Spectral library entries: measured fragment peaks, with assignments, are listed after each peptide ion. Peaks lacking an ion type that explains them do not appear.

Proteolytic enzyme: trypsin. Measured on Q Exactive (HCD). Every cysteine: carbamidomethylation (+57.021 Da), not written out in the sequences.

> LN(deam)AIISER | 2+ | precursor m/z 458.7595
175.119=588 "y1"
201.124=190 "a2"
229.119=669 "b2"
244.130=191 "y4-NH3++"
272.160=101 "a3"
300.155=336 "b3"
330.166=127 "int(ISE)"
374.166=171 "y3-NH3"
385.246=92 "int(AIIS)"
391.195=338 "y3"
504.278=999 "y4"
617.360=625 "y5"
688.397=663 "y6"
803.427=983 "y7"
Estimated confidence: near certain, 99%

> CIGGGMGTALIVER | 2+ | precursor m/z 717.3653
133.043=110 "a1"
158.093=12 "y1-NH3"
172.072=11 "int(GGG)"
175.119=125 "y1"
185.165=11 "int(IV-CO)"
213.160=16 "int(IV)"
246.127=999 "a2"
274.122=104 "b2"
303.111=11 "int(GGGM)"
304.161=34 "y2"
331.144=59 "b3"
386.205=12 "y3-NH3"
403.230=68 "y3"
516.312=53 "y4"
629.398=44 "y5"
700.435=59 "y6"
801.486=38 "y7"
858.505=191 "y8"
989.543=60 "y9"
1046.566=81 "y10"
1103.587=120 "y11"
1142.603=26 "y12-H2O"
1160.610=718 "y12"
1273.699=14 "y13"
Estimated confidence: near certain, 99%

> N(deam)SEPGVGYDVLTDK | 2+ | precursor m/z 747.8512
127.087=124 "int(PG-CO)"
129.103=681 "y1-H2O"
130.086=158 "y1-NH3"
136.076=713 "immonium Y"
147.113=344 "y1"
155.082=724 "int(PG)"
157.098=74 "int(GV)"
175.071=140 "a2"
185.056=318 "b2-H2O"
203.067=216 "b2"
209.091=76 "int(EP-H2O)"
227.103=90 "int(EP)"
254.151=297 "int(PGV)"
262.140=281 "y2"
311.171=94 "int(PGVG)"
314.099=293 "b3-H2O"
332.109=80 "b3"
336.118=169 "int(GYD)"
363.187=471 "y3"
435.189=118 "int(VGYD)"
476.274=285 "y4"
575.341=283 "y5"
582.301=361 "y11++"
589.258=181 "int(PGVGYD)"
690.368=218 "y6"
853.424=174 "y7"
910.450=999 "y8"
1009.518=260 "y9"
1066.544=473 "y10"
1145.578=58 "y11-H2O"
1163.595=758 "y11"
Estimated confidence: near certain, 98%

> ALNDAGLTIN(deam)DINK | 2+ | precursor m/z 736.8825
129.102=461 "y1-H2O"
130.086=164 "y1-NH3"
147.113=241 "y1"
157.134=999 "a2"
185.128=347 "b2"
244.129=204 "y2-NH3"
261.156=487 "y2"
299.173=128 "b3"
301.113=350 "int(NDA)"
343.163=240 "int(LND)"
344.144=101 "int(IN(deam)D)"
358.133=105 "int(NDAG)"
374.241=272 "y3"
397.173=119 "b4-NH3"
414.199=180 "b4"
489.267=565 "y4"
604.294=904 "y5"
717.379=341 "y6"
818.424=523 "y7"
931.507=128 "y8"
988.530=663 "y9"
1059.562=266 "y10"
Estimated confidence: near certain, 99%

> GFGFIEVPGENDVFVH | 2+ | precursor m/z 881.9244
120.081=999 "immonium F"
156.077=489 "y1"
177.102=569 "a2"
205.097=406 "b2"
215.139=141 "int(IE-CO)"
233.164=146 "int(FI-CO)"
243.133=205 "int(IE)"
255.145=271 "y2"
261.158=105 "int(FI)"
262.119=479 "b3"
284.124=124 "int(PGE)"
318.179=135 "int(GFI)"
381.193=507 "a4"
398.167=317 "int(PGEN)"
402.213=272 "y3"
409.188=331 "b4"
513.194=491 "int(PGEND)"
651.320=154 "b6"
1013.468=996 "y9"
Estimated confidence: very likely, 90%
Could also be: GFGFEIVPGENDVFVH (long shot, 5%)